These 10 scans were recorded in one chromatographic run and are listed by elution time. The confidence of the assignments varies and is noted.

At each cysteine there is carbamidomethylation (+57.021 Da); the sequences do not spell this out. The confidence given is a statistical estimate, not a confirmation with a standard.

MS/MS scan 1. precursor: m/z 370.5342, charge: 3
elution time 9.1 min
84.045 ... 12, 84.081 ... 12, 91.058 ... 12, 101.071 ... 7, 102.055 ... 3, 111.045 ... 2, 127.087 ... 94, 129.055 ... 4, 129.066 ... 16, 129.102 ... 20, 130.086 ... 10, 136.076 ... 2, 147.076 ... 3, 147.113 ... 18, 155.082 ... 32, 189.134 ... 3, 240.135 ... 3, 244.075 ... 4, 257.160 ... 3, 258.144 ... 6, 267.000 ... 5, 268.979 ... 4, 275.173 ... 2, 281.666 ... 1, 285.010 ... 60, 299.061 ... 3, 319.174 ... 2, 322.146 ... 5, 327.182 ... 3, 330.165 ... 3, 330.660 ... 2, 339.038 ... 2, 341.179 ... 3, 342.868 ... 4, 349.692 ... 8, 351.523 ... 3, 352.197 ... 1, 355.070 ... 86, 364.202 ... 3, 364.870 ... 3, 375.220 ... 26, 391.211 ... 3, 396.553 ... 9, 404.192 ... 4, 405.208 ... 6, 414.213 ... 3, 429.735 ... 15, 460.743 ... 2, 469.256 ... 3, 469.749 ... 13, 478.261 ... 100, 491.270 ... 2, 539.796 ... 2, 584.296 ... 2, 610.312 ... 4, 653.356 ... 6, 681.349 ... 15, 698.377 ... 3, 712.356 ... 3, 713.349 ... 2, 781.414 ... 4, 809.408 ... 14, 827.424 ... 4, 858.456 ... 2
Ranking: {"GPPPR(me)GGMAQK": "90%"}
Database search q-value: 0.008
Source protein: Ras GTPase-activating protein-binding protein 2 (G3BP2, Q9UN86)
Organism: Homo sapiens
Explained peaks:
84.045 → imm Q-NH3
84.081 → imm K-NH3
101.071 → imm Q
127.087 → a2
129.102 → y1-H2O
130.086 → y1-NH3
147.113 → y1
155.082 → b2
257.160 → y2-H2O
258.144 → y2-NH3
275.173 → y2
319.174 → y9^3+
429.735 → y8^2+
469.749 → y9-NH3^2+
478.261 → y9^2+
584.296 → int PR(me)GGMA
610.312 → int PPR(me)GGM
858.456 → y8

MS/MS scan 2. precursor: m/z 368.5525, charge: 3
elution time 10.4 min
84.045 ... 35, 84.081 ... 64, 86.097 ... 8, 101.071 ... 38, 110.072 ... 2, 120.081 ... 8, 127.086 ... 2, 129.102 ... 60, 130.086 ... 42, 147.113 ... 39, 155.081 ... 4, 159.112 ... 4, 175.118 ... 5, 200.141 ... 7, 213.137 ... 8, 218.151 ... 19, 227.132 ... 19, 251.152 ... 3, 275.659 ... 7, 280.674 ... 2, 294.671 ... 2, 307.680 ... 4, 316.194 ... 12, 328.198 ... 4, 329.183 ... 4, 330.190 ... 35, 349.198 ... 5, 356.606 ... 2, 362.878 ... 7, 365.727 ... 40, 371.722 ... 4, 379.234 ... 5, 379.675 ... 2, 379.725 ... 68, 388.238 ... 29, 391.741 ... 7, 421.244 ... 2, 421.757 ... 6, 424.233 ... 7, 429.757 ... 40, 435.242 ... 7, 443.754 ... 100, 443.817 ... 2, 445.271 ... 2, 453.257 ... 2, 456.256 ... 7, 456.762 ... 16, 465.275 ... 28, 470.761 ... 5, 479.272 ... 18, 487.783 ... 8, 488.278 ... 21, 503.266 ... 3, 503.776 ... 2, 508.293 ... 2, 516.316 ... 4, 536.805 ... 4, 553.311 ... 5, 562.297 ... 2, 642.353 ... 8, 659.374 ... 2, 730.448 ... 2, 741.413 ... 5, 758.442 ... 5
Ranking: {"R(me)RGGFAVQAK": "50%", "RR(me)GGFAVQAK": "50%"}
The fragments leave the site open.
Source protein: Ribosome biogenesis protein BRX1 homolog (BRIX1, Q8TDN6)
Organism: Homo sapiens
Explained peaks under the best match:
84.045 → imm Q-NH3
84.081 → imm K-NH3
101.071 → imm Q
120.081 → imm F
129.102 → y1-H2O
130.086 → y1-NH3
147.113 → y1
200.141 → y2-H2O
218.151 → y2
294.671 → b5^2+
328.198 → y3-H2O
329.183 → y3-NH3
330.190 → b6^2+
362.878 → parent-NH3^3+
379.725 → b7^2+
435.242 → b8-NH3^2+
443.754 → b8^2+
470.761 → b9-NH3^2+
479.272 → b9^2+
516.316 → y5
642.353 → b6-NH3
659.374 → b6
730.448 → a7
741.413 → b7-NH3
758.442 → b7

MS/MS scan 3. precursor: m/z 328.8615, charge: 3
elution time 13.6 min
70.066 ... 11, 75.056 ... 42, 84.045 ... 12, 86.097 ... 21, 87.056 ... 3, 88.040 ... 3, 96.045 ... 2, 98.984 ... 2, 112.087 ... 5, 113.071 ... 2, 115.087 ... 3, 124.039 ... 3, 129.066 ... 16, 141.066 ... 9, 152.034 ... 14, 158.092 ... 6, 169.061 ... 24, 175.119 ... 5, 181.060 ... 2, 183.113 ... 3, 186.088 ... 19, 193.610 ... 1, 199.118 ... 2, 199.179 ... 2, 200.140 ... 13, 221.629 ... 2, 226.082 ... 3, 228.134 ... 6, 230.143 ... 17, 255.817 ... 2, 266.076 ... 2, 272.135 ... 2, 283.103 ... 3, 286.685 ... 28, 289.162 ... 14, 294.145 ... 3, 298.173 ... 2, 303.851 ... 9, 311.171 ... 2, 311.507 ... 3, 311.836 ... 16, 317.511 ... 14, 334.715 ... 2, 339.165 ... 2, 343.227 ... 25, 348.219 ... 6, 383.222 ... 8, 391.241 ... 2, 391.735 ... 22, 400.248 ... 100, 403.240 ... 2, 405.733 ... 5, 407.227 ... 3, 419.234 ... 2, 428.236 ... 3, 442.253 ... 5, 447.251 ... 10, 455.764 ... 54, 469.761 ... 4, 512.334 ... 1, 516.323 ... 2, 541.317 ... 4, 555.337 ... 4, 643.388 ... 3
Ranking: {"GQNLLR(me)GGR": "99%"}
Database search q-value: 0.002
Source protein: Chromatin target of PRMT1 protein (CHTOP, Q9Y3Y2)
Organism: Homo sapiens
Explained peaks:
84.045 → imm Q-NH3
86.097 → imm L/I
87.056 → imm N
112.087 → imm R-NH3
158.092 → a2
169.061 → b2-NH3
175.119 → y1
186.088 → b2
200.140 → int NL-CO
221.629 → y4-NH3^2+
228.134 → int NL
230.143 → y4^2+
272.135 → a3
283.103 → b3-NH3
286.685 → y5^2+
289.162 → y3
334.715 → y6-NH3^2+
343.227 → y6^2+
391.735 → y7-NH3^2+
400.248 → y7^2+
405.733 → b8^2+
442.253 → y4-NH3
455.764 → y8-NH3^2+
555.337 → y5-NH3

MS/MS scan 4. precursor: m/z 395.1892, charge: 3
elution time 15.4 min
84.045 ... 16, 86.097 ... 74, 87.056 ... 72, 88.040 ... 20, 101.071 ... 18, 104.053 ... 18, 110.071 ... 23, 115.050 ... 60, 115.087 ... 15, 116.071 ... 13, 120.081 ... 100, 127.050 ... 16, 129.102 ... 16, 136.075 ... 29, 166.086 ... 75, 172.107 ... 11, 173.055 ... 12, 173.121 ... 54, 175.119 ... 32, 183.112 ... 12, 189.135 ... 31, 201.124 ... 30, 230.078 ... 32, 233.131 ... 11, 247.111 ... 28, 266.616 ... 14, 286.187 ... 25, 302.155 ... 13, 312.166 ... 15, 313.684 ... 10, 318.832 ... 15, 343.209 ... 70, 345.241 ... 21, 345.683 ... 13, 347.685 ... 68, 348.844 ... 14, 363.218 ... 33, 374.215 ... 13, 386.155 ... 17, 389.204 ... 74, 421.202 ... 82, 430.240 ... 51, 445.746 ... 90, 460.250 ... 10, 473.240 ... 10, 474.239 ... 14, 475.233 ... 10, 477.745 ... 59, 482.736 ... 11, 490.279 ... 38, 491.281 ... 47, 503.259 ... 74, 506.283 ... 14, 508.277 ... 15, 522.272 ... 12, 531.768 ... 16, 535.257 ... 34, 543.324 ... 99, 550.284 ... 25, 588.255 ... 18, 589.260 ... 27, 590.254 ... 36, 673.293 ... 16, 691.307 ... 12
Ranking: {"GGDLM(ox)AYDR(me)R": "75%", "GGDLM(ox)AYDRR(me)": "25%"}
The fragments leave the site open.
Source protein: Heterogeneous nuclear ribonucleoprotein K (HNRNPK, P61978)
Organism: Homo sapiens
Explained peaks under the best match:
86.097 → imm L/I
87.056 → a2
88.040 → imm D
104.053 → imm M
115.050 → b2
136.075 → imm Y
173.121 → y2^2+
175.119 → y1
230.078 → b3
312.166 → y4^2+
318.832 → y7^3+
347.685 → y5^2+
389.204 → y6-CH4SO^2+
421.202 → y6^2+
445.746 → y7-CH4SO^2+
477.745 → y7^2+
503.259 → y8-CH4SO^2+
535.257 → y8^2+

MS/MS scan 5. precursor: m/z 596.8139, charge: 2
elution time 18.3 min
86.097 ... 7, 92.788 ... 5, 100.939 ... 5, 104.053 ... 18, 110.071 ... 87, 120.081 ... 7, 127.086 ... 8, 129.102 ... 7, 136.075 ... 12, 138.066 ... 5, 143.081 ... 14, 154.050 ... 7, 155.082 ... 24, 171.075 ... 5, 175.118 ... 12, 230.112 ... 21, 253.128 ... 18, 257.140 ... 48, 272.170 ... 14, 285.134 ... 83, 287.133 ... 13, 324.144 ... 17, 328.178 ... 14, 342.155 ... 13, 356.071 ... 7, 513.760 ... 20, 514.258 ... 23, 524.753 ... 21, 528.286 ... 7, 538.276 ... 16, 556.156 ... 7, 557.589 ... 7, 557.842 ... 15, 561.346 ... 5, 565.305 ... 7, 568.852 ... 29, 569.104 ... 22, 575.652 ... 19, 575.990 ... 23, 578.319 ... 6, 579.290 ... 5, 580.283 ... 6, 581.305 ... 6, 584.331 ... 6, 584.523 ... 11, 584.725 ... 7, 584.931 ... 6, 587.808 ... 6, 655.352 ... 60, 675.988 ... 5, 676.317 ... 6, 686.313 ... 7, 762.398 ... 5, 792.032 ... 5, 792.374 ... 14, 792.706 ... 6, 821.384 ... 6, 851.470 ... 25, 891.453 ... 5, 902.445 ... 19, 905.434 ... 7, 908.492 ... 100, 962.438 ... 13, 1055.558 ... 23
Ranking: {"HFGPVPPSQGR(me)": "90%"}
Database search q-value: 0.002
Source protein: Constitutive coactivator of PPAR-gamma-like protein 1 (FAM120A, Q9NZB2)
Organism: Homo sapiens
Explained peaks:
110.071 → imm H
120.081 → imm F
127.086 → int GP-CO
155.082 → int GP
257.140 → a2
285.134 → b2
324.144 → b3-H2O
328.178 → y6^2+
342.155 → b3
528.286 → y10^2+
538.276 → b5
587.808 → parent-H2O^2+
655.352 → y6
851.470 → y8
908.492 → y9
1055.558 → y10

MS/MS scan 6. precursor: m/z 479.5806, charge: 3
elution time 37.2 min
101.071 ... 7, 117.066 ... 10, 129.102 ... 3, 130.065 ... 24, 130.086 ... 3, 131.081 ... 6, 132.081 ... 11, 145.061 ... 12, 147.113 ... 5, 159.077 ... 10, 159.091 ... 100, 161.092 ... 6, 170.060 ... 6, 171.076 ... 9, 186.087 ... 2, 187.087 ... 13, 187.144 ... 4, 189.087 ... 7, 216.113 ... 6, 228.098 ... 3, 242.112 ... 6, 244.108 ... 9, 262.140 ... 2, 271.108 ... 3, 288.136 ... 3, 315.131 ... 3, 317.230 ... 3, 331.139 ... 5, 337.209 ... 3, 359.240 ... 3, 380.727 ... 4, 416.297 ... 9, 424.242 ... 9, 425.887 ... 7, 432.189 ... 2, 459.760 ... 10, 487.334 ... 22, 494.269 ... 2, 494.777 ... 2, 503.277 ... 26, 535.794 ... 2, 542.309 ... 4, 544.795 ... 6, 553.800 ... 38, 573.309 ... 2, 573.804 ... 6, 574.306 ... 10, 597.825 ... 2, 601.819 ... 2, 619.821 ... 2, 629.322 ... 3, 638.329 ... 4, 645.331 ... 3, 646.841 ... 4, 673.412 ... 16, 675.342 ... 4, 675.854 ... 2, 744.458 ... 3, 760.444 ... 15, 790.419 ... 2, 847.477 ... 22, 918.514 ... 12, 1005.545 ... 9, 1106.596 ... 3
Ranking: {"SGWTSASSWAVR(me)K": "99%"}
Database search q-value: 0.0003
Source protein: Protein SCAF11 (SCAF11, Q99590)
Organism: Homo sapiens
Explained peaks:
117.066 → a2
129.102 → y1-H2O
130.086 → y1-NH3
131.081 → int SA-CO
145.061 → b2
147.113 → y1
159.077 → int SA
159.091 → imm W
161.092 → int TS-CO
171.076 → int TS-H2O
189.087 → int TS
216.113 → int GW-CO
244.108 → int GW
288.136 → int WT
317.230 → y2
331.139 → b3
337.209 → y5^2+
380.727 → y6^2+
416.297 → y3
424.242 → y7^2+
432.189 → b4
459.760 → y8^2+
487.334 → y4
494.269 → y9-H2O^2+
503.277 → y9^2+
544.795 → y10-H2O^2+
553.800 → y10^2+
638.329 → y11-NH3^2+
646.841 → y11^2+
673.412 → y5
760.444 → y6
847.477 → y7
918.514 → y8
1005.545 → y9
1106.596 → y10

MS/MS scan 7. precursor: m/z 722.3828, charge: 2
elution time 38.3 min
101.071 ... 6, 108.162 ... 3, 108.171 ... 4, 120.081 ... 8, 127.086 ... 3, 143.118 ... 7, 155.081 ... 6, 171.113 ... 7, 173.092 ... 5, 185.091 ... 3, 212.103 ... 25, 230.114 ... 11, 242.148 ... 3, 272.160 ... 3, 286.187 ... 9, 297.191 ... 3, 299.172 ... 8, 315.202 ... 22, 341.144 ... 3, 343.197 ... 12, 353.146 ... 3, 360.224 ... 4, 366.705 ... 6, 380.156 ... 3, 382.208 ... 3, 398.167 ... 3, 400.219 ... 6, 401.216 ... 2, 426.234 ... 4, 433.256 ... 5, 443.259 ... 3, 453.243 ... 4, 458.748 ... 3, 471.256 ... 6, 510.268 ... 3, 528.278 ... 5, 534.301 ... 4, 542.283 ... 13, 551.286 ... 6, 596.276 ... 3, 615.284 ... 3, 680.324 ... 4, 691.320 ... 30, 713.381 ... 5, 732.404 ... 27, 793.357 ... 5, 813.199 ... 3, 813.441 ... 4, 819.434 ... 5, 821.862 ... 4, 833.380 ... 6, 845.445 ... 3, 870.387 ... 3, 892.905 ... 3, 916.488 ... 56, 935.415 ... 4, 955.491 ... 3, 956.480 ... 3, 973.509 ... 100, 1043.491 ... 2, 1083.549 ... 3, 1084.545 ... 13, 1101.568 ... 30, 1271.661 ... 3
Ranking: {"ATGLQGPSPTTFPR(me)": "99%"}
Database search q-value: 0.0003
Source protein: Decreased expression in renal and prostate cancer protein (DERPC, P0CG12)
Organism: Homo sapiens
Explained peaks:
101.071 → imm Q
120.081 → imm F
143.118 → int GL-CO
155.081 → b2-H2O
171.113 → int GL
173.092 → b2
185.091 → int PS
212.103 → b3-H2O
230.114 → b3
242.148 → int LQ
272.160 → int TGL
286.187 → y2
299.172 → int GLQ
315.202 → a4
343.197 → b4
400.219 → int TGLQ
401.216 → y7-H2O^2+
433.256 → y3
443.259 → a5
453.243 → b5-H2O
458.748 → y8^2+
471.256 → b5
510.268 → b6-H2O
528.278 → b6
534.301 → y4
542.283 → y10-H2O^2+
551.286 → y10^2+
713.381 → parent-H2O^2+
732.404 → y6
819.434 → y7
916.488 → y8
955.491 → y9-H2O
956.480 → y9-NH3
973.509 → y9
1083.549 → y10-H2O
1084.545 → y10-NH3
1101.568 → y10

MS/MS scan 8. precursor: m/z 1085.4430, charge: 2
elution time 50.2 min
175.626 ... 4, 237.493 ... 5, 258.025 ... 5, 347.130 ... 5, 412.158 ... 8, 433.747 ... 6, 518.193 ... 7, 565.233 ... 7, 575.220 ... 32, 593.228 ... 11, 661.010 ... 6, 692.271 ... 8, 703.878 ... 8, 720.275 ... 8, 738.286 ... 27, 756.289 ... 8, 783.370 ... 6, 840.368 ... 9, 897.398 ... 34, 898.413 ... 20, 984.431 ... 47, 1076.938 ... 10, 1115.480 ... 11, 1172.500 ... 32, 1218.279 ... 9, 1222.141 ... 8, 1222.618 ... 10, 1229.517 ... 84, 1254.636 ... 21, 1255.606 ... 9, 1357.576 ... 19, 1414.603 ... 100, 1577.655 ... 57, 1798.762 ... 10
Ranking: {"GGGGSGGYYGQGGMSGGGWR(me)GMY": "90%"}
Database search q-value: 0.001
Source protein: Heterogeneous nuclear ribonucleoprotein H3 (HNRNPH3, P31942)
Organism: Homo sapiens
Explained peaks:
412.158 → b7-H2O
565.233 → a8
575.220 → b8-H2O
593.228 → b8
738.286 → b9-H2O
756.289 → b9
783.370 → y6
840.368 → y7
897.398 → y8
984.431 → y9
1076.938 → parent-NH3^2+
1115.480 → y10
1172.500 → y11
1229.517 → y12
1357.576 → y13
1414.603 → y14
1577.655 → y15

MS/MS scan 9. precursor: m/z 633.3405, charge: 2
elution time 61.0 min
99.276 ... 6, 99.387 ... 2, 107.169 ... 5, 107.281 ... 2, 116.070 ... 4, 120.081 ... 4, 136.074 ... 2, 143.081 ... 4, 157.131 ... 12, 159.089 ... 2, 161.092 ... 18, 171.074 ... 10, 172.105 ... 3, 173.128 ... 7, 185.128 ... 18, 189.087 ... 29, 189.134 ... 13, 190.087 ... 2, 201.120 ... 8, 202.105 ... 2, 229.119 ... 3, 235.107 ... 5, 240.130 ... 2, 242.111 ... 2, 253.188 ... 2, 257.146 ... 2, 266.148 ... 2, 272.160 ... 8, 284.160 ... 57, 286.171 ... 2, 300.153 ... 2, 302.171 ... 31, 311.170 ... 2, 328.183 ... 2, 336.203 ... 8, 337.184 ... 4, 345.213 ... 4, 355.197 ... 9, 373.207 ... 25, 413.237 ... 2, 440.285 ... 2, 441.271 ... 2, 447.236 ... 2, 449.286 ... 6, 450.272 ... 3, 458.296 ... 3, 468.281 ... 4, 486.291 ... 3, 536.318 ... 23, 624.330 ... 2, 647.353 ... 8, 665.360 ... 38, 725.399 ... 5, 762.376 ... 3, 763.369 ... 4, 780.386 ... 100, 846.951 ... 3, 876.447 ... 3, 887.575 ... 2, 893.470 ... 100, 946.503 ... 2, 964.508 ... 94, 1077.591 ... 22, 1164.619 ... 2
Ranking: {"TSLALDESLFR(me)": "99%"}
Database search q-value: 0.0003
Explained peaks:
120.081 → imm F
161.092 → a2
171.074 → b2-H2O
172.105 → y1-NH3
185.128 → int LA
189.087 → b2
189.134 → y1
229.119 → int LD
272.160 → int SLA
284.160 → b3-H2O
300.153 → int ALD
302.171 → b3
336.203 → y2
345.213 → a4
355.197 → b4-H2O
373.207 → b4
413.237 → int LALD
447.236 → y7^2+
449.286 → y3
458.296 → a5
468.281 → b5-H2O
486.291 → b5
536.318 → y4
624.330 → parent-H2O^2+
647.353 → y5-H2O
665.360 → y5
762.376 → y6-H2O
780.386 → y6
876.447 → y7-NH3
893.470 → y7
946.503 → y8-H2O
964.508 → y8
1077.591 → y9
1164.619 → y10

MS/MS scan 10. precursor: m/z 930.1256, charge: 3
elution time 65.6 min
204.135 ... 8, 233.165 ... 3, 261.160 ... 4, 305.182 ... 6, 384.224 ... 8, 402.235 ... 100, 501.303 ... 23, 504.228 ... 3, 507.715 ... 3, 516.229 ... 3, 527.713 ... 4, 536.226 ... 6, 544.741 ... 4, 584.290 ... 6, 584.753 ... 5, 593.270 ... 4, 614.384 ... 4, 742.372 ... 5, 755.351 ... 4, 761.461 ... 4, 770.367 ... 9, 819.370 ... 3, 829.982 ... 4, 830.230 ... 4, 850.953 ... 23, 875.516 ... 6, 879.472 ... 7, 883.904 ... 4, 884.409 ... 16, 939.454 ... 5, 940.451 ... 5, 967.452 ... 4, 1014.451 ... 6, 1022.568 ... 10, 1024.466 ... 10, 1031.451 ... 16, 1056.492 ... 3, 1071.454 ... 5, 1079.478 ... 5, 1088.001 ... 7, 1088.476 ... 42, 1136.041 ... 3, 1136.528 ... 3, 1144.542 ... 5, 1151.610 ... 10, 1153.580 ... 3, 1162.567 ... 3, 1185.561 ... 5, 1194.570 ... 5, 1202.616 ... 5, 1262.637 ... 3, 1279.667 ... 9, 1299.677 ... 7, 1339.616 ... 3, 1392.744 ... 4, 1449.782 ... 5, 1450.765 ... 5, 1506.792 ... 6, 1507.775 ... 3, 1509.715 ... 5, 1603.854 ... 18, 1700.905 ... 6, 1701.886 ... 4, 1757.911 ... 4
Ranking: {"GR(me)GQGNWNM(ox)GPPGGLQEFNFIVPTGK": "99%"}
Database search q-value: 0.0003
Source protein: Far upstream element-binding protein 1 (FUBP1, Q96AE4)
Organism: Homo sapiens
Explained peaks:
204.135 → y2
233.165 → int FI-CO
261.160 → int FI
305.182 → y3
384.224 → y4-H2O
402.235 → y4
501.303 → y5
507.715 → b9-NH3^2+
516.229 → b9^2+
536.226 → b10-NH3^2+
544.741 → b10^2+
584.290 → b6
584.753 → b11-NH3^2+
593.270 → b11^2+
614.384 → y6
742.372 → a7
755.351 → b15^2+
761.461 → y7
770.367 → b7
819.370 → b16^2+
850.953 → y16^2+
875.516 → y8
879.472 → y17^2+
883.904 → b17^2+
884.409 → b8
967.452 → b9-CH4SO
1014.451 → b19^2+
1022.568 → y9
1024.466 → b10-CH4SO
1031.451 → b9
1071.454 → b10-NH3
1079.478 → b20-NH3^2+
1088.001 → b20^2+
1088.476 → b10
1136.041 → b21-NH3^2+
1144.542 → b21^2+
1151.610 → y10
1185.561 → b22-NH3^2+
1262.637 → y11-NH3
1279.667 → y11
1339.616 → b13
1392.744 → y12
1449.782 → y13
1506.792 → y14
1509.715 → b15
1603.854 → y15
1700.905 → y16
1757.911 → y17

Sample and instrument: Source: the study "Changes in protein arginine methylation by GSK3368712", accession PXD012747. Source organism: Homo sapiens. The digest was prepared with trypsin. Tandem mass spectra were obtained by HCD.